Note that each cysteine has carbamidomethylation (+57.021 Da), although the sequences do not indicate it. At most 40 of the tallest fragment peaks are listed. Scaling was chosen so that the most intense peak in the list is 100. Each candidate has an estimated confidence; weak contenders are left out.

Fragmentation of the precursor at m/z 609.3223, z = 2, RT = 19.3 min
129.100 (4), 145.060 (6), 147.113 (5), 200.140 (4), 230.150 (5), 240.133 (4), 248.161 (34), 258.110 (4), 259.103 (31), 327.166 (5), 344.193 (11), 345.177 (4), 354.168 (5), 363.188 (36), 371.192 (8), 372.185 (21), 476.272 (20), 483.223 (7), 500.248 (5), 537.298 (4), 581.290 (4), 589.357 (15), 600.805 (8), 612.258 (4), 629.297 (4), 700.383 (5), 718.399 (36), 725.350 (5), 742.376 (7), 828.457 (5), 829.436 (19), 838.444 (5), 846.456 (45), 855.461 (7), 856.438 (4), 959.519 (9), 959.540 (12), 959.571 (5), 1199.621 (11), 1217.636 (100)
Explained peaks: 1217.636 precursor, 846.456 y7, 363.188 y3, 718.399 y6, 248.161 y2, 259.103 b3, 372.185 b4, 476.272 y4, 829.436 y7-17, 589.357 y5, 959.540 y8, 344.193 a4, 600.805 precursor-17^2, 371.192 internal-LQE, 483.223 b5-17, 855.461 b8, 742.376 b7, 145.060 b2, 838.444 b8-17, 230.150 y2-18, 725.350 b7-17, 700.383 y6-18, 147.113 y1, 500.248 b5, 828.457 y7-18, 537.298 y9^2, 258.110 internal-QE, 612.258 b6-17, 345.177 y3-18, 629.297 b6
Leading candidate: SGNLQELIDTK
Assignment confidence: secure, 99%
Modifications: none | Formula: C51H88N14O20 | Backbone bonds with an ion: 9 of 10 | Stretches of unproven order: S1-G2

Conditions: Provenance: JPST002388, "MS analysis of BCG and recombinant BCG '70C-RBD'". Sample conditions: organism: Mycobacterium bovis BCG; medium: Sauton medium; extract: SDS-PAGE gel band, in-gel trypsin digest. Cleaved with trypsin. Source instrument: TripleTOF 5600.